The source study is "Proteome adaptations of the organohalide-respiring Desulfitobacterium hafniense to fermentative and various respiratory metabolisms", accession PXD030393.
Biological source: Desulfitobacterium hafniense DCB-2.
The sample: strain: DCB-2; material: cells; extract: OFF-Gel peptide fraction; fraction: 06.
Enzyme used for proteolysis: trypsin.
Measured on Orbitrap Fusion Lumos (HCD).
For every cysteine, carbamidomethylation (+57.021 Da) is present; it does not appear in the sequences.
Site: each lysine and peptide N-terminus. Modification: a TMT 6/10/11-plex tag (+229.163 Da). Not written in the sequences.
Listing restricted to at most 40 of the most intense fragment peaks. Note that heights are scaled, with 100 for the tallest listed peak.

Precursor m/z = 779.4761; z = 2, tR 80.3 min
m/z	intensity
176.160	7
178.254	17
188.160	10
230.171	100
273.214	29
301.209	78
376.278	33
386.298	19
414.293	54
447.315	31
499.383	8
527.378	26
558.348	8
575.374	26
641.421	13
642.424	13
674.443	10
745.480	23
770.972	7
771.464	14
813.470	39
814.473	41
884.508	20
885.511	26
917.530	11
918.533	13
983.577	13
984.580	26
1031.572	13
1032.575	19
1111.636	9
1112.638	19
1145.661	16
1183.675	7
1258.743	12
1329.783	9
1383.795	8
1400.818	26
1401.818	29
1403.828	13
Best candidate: ALLNGDAVQAK, confident
Calculated monoisotopic mass: 1556.9292 Da; Error: +5.4 ppm; Backbone bonds with an ion: 9 of 10; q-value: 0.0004; Taxon: Desulfitobacterium hafniense; Observed mass: 1556.938 Da; Order not shown by the fragments: G5-D6
Identified fragments: intact tag 230.17, a1 273.21, b1 301.21, y1 376.28, a2 386.30, b2 414.29, y2 447.32, a3 499.38, b3 527.38, y3-NH3 558.35, y3 575.37, b4 641.42, y4 674.44, y5 745.48, b6 813.47, b6 iso1 814.47, b7 884.51, y7 917.53, y7 iso1 918.53, b8 983.58, y8 1031.57, b9 1111.64